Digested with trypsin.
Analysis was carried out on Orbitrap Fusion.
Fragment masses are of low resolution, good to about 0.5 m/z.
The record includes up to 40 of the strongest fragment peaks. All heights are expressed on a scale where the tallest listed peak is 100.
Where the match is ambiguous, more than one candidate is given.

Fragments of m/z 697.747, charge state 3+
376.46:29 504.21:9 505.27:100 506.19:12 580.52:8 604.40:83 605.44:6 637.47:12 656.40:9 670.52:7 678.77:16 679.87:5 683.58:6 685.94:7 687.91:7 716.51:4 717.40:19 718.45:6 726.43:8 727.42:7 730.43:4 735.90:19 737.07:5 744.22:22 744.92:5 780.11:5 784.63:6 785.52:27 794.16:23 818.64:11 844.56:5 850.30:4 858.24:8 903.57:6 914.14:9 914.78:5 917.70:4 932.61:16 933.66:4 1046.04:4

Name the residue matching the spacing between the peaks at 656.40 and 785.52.
The spacing of 129.12 matches glutamate (E), whose residue mass is 129.04.

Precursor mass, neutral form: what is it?
2090.219 Da [(m/z − 1.00728) × 3].

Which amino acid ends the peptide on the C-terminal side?
The residue is lysine (K).

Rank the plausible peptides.
GQK[+229.1629]IEFNLNTLVEK[+229.1629]
P(correct): 0.99

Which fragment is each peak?
376.46 is y1, 505.27 is y2, 604.40 is y3, 717.40 is y4, 818.64 is y5, 656.40 is b4, 785.52 is b5, 637.47 is b9(2+), 687.91 is b10(2+), 794.16 is b12(2+), 580.52 is y8(2+) or b8(2+), 678.77 is b10-H2O(2+) or y13(3+), 735.90 is b11-H2O(2+) or b11-NH3(2+), 932.61 is y6 or b6, 506.19 is y2 13C, 605.44 is y3 13C

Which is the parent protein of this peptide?
Vitellogenin-2 (Yp2, P02844), residues 108 to 121; it is shared, with other genes numbering 1.

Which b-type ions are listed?
b4, b5, b9, b10 and b12.